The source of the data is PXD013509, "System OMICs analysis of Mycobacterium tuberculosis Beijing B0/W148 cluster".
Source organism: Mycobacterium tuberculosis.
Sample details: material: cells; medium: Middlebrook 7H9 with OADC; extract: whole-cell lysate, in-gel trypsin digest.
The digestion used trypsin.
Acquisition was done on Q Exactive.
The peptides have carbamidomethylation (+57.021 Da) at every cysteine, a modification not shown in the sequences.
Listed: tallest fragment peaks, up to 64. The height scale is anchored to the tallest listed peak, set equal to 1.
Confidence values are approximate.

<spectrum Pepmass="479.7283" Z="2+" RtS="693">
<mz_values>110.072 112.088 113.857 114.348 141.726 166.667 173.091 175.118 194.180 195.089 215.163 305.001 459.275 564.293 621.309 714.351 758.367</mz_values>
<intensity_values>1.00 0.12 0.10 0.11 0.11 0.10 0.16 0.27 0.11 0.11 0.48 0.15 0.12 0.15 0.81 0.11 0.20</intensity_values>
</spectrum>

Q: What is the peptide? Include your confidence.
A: AEHGQFNR
Posterior probability: 99%

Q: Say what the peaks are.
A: 175.118 -> y1+ | 564.293 -> y4+ | 621.309 -> y5+ | 758.367 -> y6+ | 173.091 -> a2+ | 195.089 -> int(HG) | 110.072 -> imm. H | 112.088 -> imm. R-NH3

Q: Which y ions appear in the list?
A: y1, y4, y5 and y6.

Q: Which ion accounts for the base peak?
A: Assignment for m/z 110.072: imm. H, i.e. the immonium ion of histidine.